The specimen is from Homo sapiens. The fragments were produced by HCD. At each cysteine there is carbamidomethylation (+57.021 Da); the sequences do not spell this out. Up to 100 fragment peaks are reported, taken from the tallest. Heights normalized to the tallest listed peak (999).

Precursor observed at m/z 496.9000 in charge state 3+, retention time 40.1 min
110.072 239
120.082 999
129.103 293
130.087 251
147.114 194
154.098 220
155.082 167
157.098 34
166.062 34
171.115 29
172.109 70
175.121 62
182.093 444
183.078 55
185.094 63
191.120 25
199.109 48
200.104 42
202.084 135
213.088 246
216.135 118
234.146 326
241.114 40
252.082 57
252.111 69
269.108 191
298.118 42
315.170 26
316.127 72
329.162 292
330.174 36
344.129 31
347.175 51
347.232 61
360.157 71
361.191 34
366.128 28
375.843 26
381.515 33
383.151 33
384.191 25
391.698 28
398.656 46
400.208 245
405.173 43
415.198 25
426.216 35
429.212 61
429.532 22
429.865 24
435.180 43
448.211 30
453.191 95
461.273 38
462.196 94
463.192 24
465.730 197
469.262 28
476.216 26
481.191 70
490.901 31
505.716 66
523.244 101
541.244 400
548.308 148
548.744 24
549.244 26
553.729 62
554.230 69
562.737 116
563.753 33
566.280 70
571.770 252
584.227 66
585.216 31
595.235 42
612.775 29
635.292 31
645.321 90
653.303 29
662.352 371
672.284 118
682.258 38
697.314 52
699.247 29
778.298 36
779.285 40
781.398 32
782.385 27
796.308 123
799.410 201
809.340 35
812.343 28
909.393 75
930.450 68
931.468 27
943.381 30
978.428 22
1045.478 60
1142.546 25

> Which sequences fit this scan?
QAFPDMHNSNISK
Match confidence: 90%
Also possible: none

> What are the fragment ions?
110.072  imm H
120.082  imm F
129.103  y1-H2O
130.087  y1-NH3
147.114  y1
172.109  a2
182.093  b2-H2O
183.078  b2-NH3
185.094  PD-CO internal
200.104  b2
202.084  NS internal
213.088  PD internal
216.135  y2-H2O
234.146  y2
241.114  MH-CO internal
252.111  HN internal
269.108  MH internal
298.118  NSN-H2O internal
315.170  SNI internal
316.127  NSN internal
329.162  b3-H2O
344.129  PDM internal
347.175  b3
347.232  y3
360.157  FPD internal
381.515  y10 3+
383.151  MHN internal
391.698  y7-NH3 2+
400.208  y7 2+
405.173  b7-H2O 2+
426.216  b4-H2O
429.212  NSNI internal
461.273  y4
462.196  b8-H2O 2+
465.730  y8 2+
481.191  PDMH internal
490.901  precursor-H2O 3+
505.716  b9-H2O 2+
523.244  y9 2+
541.244  b5-H2O
548.308  y5
562.737  b10-H2O 2+
571.770  y10 2+
595.235  PDMHN internal
645.321  y6-NH3
662.352  y6
672.284  b6-H2O
781.398  y7-H2O
782.385  y7-NH3
799.410  y7
809.340  b7-H2O
930.450  y8
1045.478  y9